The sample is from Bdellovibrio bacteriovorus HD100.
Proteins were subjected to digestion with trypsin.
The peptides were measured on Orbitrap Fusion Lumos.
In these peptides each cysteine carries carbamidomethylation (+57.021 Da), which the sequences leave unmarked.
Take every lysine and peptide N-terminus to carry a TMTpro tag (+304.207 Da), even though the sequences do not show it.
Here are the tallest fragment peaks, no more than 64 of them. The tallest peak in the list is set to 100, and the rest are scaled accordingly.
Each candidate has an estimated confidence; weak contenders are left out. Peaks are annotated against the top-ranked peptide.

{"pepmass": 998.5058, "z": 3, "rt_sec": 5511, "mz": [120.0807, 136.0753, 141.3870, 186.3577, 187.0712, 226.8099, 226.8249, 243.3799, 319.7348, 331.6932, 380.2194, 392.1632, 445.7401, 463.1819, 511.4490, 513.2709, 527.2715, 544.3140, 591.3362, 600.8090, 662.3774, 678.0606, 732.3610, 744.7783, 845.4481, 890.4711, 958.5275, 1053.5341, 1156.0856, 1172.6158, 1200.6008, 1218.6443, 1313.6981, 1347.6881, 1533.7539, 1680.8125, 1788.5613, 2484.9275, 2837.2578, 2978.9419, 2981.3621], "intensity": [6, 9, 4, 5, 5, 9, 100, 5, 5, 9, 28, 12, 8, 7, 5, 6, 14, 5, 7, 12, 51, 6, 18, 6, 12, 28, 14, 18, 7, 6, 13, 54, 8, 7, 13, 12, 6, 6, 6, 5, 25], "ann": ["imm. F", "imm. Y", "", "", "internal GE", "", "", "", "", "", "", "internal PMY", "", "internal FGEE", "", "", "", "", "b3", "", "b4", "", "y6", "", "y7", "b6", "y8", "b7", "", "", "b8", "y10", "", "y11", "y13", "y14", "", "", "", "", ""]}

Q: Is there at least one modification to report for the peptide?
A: No, there is none to report.

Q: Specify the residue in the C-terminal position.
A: Arginine [R].

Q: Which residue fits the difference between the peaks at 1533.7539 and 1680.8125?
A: The residue mass of phenylalanine (F) is 147.0684, which matches the gap of 147.0586.

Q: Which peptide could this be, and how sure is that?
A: GQTAPMYFLFGEEPYLLNQSVER
Confidence in the match: 99%

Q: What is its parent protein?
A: DNA polymerase III subunit delta (Bd1464, Q6MN02), residues 16 to 38.

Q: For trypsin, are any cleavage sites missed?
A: No.

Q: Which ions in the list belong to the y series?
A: y6, y7, y8, y10, y11, y13 and y14.